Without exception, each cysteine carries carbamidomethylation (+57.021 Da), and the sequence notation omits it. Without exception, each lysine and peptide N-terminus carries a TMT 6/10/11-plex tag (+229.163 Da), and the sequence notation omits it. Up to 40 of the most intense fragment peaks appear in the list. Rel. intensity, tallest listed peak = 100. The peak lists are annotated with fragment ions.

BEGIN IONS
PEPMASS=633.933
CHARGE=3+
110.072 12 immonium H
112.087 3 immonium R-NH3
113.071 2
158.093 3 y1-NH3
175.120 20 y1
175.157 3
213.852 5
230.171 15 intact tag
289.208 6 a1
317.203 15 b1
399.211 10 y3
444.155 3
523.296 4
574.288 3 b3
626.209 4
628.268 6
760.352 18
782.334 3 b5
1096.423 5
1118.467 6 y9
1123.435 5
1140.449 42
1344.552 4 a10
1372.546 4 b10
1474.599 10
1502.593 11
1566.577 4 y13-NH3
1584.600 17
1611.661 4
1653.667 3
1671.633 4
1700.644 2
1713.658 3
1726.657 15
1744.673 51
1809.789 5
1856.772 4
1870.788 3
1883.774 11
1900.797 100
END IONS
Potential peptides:
1) SPCADTCSNQEHSR with a sodium ion in place of a proton (+21.982 Da) (unlocalised) (prob. 0.40)
2) other (prob. 0.60)
Measured neutral mass: 1898.777 Da

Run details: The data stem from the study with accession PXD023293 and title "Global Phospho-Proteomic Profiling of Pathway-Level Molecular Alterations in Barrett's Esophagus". Organism(s): Homo sapiens. Sample conditions: material: esophageal biopsy; multiplexed: Barrett's esophagus, paired adjacent normal and non-Barrett's control biopsies. Cleavage enzyme: trypsin. The peptides were measured on Q Exactive HF-X. These are deconvoluted peaks, so an ion of higher charge, the precursor included, can appear at its 1+ m/z.